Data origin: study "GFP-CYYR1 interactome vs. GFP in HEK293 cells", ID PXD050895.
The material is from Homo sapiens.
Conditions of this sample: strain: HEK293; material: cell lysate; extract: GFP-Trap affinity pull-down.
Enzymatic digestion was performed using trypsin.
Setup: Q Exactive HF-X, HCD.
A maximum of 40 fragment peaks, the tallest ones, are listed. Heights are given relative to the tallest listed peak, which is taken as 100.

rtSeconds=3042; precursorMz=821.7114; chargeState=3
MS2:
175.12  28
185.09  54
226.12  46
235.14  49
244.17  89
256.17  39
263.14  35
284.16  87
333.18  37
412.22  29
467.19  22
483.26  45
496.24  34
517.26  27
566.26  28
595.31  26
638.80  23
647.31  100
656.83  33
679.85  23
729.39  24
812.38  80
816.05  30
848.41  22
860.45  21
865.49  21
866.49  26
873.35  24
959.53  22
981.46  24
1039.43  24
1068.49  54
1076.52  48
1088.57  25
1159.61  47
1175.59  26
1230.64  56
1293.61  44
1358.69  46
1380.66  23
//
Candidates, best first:
#1 SPDSVNGSEPSIPQSGDTQSFAQK (prob. 0.60)
Peak assignments: 185.09 -> b2, 647.31 -> y12^2, 873.35 -> b9, 981.46 -> y9, 1039.43 -> b11-H2O, 1068.49 -> y10, 1293.61 -> y12